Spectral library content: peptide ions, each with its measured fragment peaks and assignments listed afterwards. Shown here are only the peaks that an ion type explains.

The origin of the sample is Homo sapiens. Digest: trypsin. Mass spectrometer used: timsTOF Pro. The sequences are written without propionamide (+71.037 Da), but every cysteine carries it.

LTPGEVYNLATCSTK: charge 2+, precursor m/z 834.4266
<pre>
1453.700;999 <y13>
1071.514;116 <y9>
681.328;79 <y6>
1170.588;47 <y10>
908.449;43 <y8>
610.289;41 <y5>
509.238;35 <y4>
778.378;35 <y14²⁺ M+1>
1356.639;30 <y12>
777.875;22 <y14²⁺>
650.317;19 <y11²⁺>
284.123;19 <internal-PGE>
660.299;17 <internal-PGEVYN>
718.843;15 <y13-NH3²⁺>
874.441;13 <b8>
597.320;12 <b6>
718.352;12 <y13-H2O²⁺>
794.405;11 <y7>
663.312;10 <y6-H2O>
</pre>
Chance of being right: 0.99

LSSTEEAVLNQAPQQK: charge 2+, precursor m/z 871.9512
<pre>
500.286;999 <y4>
813.418;590 <y7>
926.510;542 <y8>
1096.603;465 <y10>
571.324;394 <y5>
1025.575;275 <y9>
699.378;272 <y6>
817.395;182 <b8>
1225.653;163 <y11>
1243.615;161 <b12>
718.330;111 <b7>
1225.599;100 <b12-H2O>
647.283;100 <b6>
1172.562;79 <b11>
789.401;72 <a8>
</pre>
Chance of being right: 0.99